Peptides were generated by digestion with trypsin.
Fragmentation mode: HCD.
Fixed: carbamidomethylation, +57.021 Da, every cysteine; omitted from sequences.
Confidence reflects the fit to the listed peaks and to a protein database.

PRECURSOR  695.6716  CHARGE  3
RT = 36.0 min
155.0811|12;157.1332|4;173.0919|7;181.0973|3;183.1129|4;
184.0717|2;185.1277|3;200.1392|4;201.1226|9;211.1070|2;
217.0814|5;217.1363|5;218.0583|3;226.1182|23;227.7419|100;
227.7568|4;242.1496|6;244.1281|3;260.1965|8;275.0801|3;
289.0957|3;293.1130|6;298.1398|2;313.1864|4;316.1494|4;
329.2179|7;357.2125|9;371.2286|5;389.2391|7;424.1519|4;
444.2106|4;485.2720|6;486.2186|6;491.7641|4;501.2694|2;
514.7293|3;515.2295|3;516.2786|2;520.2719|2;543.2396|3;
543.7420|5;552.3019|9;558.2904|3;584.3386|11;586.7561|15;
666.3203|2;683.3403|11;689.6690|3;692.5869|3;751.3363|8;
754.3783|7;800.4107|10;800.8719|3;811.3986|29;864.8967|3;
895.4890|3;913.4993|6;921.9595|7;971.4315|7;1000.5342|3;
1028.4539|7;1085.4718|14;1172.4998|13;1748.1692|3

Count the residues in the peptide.
20 residues long.

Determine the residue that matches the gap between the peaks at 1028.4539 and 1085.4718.
The difference is 57.0179, which corresponds to glycine (G), residue mass 57.0215.

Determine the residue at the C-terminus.
K, that is, lysine.

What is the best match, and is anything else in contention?
- ATAIQVTDISGGCGAMYEIK 0.99

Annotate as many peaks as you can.
260.1965 [y2], 389.2391 [y3], 552.3019 [y4], 683.3403 [y5], 754.3783 [y6], 811.3986 [y7], 971.4315 [y8], 486.2186 [y8 2+], 1028.4539 [y9], 514.7293 [y9 2+], 1085.4718 [y10], 543.2396 [y10 2+], 1172.4998 [y11], 586.7561 [y11 2+], 751.3363 [y14 2+], 800.8719 [y15 2+], 864.8967 [y16 2+], 173.0919 [b2], 244.1281 [b3], 357.2125 [b4], 485.2720 [b5], 584.3386 [b6], 800.4107 [b8], 913.4993 [b9], 1000.5342 [b10], 371.2286 [y3-H2O], 666.3203 [y5-NH3], 155.0811 [b2-H2O], 226.1182 [b3-H2O], 895.4890 [b9-H2O], 329.2179 [a4], 689.6690 [precursor-H2O 3+], 157.1332 [internal AI-CO], 183.1129 [internal VT-H2O], 185.1277 [internal AI], 201.1226 [internal VT], 217.0814 [internal TD], 218.0583 [internal GC], 242.1496 [internal IQ], 275.0801 [internal GGC], 289.0957 [internal CGA], 293.1130 [internal YE], 298.1398 [internal VTD-H2O], 313.1864 [internal AIQ], 316.1494 [internal VTD], 424.1519 [internal MYE], 444.2106 [internal QVTD], 515.2295 [y9 2+ iso1], 543.7420 [y10 2+ iso1]

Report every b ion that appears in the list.
b2, b3, b4, b5, b6, b8, b9 and b10.

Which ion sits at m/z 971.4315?
It is y8 at m/z 971.4315: the last 8 residues (CGAMYEIK), charge 1+.

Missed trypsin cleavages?
Missed sites: 0.